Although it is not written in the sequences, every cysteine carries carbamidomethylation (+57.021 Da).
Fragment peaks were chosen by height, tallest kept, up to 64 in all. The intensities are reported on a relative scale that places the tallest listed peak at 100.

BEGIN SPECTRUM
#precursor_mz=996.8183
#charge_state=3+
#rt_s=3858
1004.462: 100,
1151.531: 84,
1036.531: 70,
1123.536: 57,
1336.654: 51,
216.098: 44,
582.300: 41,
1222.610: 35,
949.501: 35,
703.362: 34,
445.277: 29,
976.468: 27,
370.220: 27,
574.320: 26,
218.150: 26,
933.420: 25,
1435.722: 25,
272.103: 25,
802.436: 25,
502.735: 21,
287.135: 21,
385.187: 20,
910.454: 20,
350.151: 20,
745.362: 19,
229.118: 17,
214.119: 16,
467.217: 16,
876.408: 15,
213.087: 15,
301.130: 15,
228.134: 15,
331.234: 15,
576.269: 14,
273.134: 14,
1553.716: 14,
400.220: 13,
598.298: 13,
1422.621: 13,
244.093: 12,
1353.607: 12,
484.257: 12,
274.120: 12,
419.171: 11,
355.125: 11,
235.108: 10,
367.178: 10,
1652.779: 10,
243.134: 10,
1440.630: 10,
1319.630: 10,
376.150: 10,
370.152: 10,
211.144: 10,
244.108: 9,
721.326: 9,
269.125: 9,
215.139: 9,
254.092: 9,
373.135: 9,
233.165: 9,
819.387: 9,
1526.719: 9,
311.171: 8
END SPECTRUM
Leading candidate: NVRPDYMGAFW[Oxidation]SLVNWSFVEENLAK (confidence 99%)
Chemical formula: C138H198N34O39S
Backbone bonds with an ion: 21 of 24
Residues whose order the peaks leave open: N1-V2, P4-D5, A24-K25
Fragment ions: PD internal (213.087), b(2) (214.119), EN-CO internal (216.098), y(2) (218.150), NL internal (228.134), VE internal (229.118), SF internal (235.108), EN internal (244.093), NW-CO internal (273.134), WS internal (274.120), NW internal (301.130), y(3) (331.234), FW[Oxidation] internal (350.151), EEN-H2O internal (355.125), b(3) (370.220), EEN internal (373.135), PDY internal (376.150), y(4) (445.277), b(8)++ (467.217), b(9)++ (502.735), y(5) (574.320), b(10)++ (576.269), b(5) (582.300), y(6) (703.362), b(6) (745.362), y(7) (802.436), b(7) (876.408), y(15)-H2O++ (910.454), b(8) (933.420), y(8) (949.501), a(9) (976.468), b(9) (1004.462), y(9) (1036.531), a(10) (1123.536), b(10) (1151.531), y(10) (1222.610), y(11)-NH3 (1319.630), y(11) (1336.654), b(11) (1353.607), b(12)-H2O (1422.621), y(12) (1435.722), b(12) (1440.630), b(13) (1553.716), b(14) (1652.779)

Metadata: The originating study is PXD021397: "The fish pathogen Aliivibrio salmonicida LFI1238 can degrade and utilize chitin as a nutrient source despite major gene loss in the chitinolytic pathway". Sample species: Aliivibrio salmonicida LFI1238. Sample conditions: strain: LFI1238; medium: minimal medium with 1% beta-chitin as sole carbon source; time: mid-exponential phase. Enzyme used for proteolysis: trypsin. Mass spectrometer: Q Exactive. Fragmentation method: HCD.